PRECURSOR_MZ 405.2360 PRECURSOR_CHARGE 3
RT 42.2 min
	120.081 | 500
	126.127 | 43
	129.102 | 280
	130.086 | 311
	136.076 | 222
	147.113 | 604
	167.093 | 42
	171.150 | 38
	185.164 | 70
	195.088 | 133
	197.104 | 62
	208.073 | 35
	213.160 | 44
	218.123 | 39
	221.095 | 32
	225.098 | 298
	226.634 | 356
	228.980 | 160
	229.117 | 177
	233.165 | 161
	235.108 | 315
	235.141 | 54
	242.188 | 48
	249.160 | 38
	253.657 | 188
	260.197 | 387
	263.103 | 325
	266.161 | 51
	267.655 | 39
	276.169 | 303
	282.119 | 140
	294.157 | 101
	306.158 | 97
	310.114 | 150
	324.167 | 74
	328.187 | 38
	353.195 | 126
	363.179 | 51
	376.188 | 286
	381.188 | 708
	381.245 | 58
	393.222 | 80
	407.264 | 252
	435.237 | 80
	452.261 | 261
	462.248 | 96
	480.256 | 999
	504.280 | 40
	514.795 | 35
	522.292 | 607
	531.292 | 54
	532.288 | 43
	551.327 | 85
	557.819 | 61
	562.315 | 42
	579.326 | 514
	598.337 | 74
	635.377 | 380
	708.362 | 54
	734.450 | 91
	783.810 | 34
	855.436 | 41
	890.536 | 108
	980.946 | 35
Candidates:
1. VSHGVVIDFIK: near certain, 99%
Monoisotopic mass: 1212.6867 Da | Explained intensity: 78% | Bonds covered: 9 of 10 | Neutral mass: 1212.686 Da | Order not shown by the fragments: S2-H3
Assigned peaks: 120.081 F immonium, 129.102 y_1-18, 130.086 y_1-17, 147.113 y_1, 167.093 int(HG-28), 185.164 int(VI-28), 195.088 int(HG), 197.104 int(SH-28), 213.160 int(VI), 225.098 int(SH), 229.117 int(ID), 235.108 int(DF-28), 242.188 y_2-18, 260.197 y_2, 263.103 int(DF), 282.119 int(SHG), 294.157 int(HGV), 306.158 b_3-18, 324.167 b_3, 328.187 int(VID), 353.195 a_4, 363.179 b_4-18, 376.188 int(IDF), 381.188 b_4, 393.222 int(HGVV), 407.264 y_3, 452.261 a_5, 462.248 b_5-18, 480.256 b_5, 504.280 y_4-18, 522.292 y_4, 551.327 a_6, 557.819 y_10^2, 579.326 b_6, 635.377 y_5, 734.450 y_6, 890.536 y_8

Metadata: Recorded for this sample: organism: Metallosphaera javensis and Candidatus Micrarchaeota ARM-1; material: whole cells; treatment: co-culture with symbiont ARM-1. Proteolysis was carried out with trypsin. How were the spectra acquired? On Orbitrap Exploris 480, using HCD.